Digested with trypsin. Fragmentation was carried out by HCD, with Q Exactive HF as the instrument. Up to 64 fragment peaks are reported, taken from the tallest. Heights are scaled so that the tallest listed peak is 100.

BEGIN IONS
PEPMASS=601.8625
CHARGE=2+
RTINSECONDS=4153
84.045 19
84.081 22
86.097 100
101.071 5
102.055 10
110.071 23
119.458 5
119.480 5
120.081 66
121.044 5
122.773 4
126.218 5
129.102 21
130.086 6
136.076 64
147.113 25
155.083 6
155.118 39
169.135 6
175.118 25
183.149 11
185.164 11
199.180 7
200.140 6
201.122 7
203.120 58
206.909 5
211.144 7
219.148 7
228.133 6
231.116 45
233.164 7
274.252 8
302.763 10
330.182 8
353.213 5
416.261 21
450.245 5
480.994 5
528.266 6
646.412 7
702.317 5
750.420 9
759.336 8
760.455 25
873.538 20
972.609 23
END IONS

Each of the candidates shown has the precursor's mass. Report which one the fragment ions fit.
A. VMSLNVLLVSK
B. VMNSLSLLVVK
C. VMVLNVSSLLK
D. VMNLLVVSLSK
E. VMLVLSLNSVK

C, which is VMVLNVSSLLK.

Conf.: 99%
What each peak is:
m/z 84.08: K-17 immonium
m/z 86.10: L/I immonium
m/z 129.10: y1-18
m/z 130.09: y1-17
m/z 147.11: y1
m/z 203.12: a2
m/z 231.12: b2
m/z 330.18: b3
m/z 646.41: y6
m/z 760.46: y7
m/z 873.54: y8
m/z 972.61: y9